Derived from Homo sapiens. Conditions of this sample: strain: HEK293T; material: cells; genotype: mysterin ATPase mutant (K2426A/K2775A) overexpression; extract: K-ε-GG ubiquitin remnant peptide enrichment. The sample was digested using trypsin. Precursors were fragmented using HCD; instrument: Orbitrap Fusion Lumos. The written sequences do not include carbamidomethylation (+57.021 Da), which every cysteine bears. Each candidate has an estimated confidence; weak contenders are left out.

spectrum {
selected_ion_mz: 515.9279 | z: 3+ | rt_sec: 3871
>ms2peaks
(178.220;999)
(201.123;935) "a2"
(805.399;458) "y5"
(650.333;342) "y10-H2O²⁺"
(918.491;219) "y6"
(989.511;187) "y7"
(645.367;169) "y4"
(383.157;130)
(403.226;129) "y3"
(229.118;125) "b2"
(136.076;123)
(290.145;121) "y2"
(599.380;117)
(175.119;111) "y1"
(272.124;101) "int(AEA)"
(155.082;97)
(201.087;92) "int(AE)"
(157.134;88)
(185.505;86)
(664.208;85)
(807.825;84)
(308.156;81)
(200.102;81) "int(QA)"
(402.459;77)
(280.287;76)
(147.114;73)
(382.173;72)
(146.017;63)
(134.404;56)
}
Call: DLQAEALCK(gg)LDR
Confidence: 99%
PTMs: a diglycine remnant of ubiquitin on K9 | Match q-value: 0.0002 | Source protein: BAG family molecular chaperone regulator 1 (BAG1, Q99933) | Measured neutral mass: 1544.762 Da | Stretches of unproven order: D1-L2, Q3-E5